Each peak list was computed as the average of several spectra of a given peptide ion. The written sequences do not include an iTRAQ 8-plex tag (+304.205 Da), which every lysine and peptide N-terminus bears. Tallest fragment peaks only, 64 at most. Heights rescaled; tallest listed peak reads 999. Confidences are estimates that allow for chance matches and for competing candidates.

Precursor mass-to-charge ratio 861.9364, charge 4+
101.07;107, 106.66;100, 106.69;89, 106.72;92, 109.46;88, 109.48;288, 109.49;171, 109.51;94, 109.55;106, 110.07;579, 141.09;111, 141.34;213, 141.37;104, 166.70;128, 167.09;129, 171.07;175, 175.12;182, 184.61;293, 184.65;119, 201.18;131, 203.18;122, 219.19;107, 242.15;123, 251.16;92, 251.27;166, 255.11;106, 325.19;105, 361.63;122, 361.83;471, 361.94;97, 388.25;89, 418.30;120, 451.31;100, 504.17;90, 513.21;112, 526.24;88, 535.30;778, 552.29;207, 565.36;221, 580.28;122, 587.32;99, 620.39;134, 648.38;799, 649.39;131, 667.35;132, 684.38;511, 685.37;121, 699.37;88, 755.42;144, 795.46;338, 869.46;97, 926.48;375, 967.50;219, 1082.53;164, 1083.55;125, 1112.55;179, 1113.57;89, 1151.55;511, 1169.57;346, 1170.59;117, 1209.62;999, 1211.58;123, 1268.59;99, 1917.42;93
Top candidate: TEIFGDDSVLQFGGGTLGHPWGNAPGAVANR
Estimated confidence: confident
Chemical formula: C146[13C]7H230N43[15N]O47
Calculated mass: 3443.7165 Da
Backbone bonds with an ion: 14 of 30
Protein: Ribulose bisphosphate carboxylase large chain (rbcL, O03042)
Location: 391-421
Stretches of unproven order: T1-E2, G5-D6, V9-H19, G26-N30
Peak assignments:
* 101.07 = imm Q
* 110.07 = imm H
* 175.12 = y1+
* 242.15 = internal LQ
* 325.19 = internal PGAV
* 526.24 = internal PWGNA
* 535.30 = b2+
* 587.32 = y6+
* 620.39 = a3+
* 648.38 = b3+
* 649.39 = b3+ iso1
* 667.35 = y7-NH3+
* 684.38 = y7+
* 685.37 = y7+ iso1
* 755.42 = y8+
* 795.46 = b4+
* 869.46 = y9+
* 926.48 = y10+
* 967.50 = b6+
* 1082.53 = b7+
* 1083.55 = b7+ iso1
* 1112.55 = y11+
* 1113.57 = y11+ iso1
* 1151.55 = b8-H2O+
* 1169.57 = b8+
* 1209.62 = y12+

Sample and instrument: Sample source (organism): Arabidopsis thaliana. The method of fragmentation was HCD.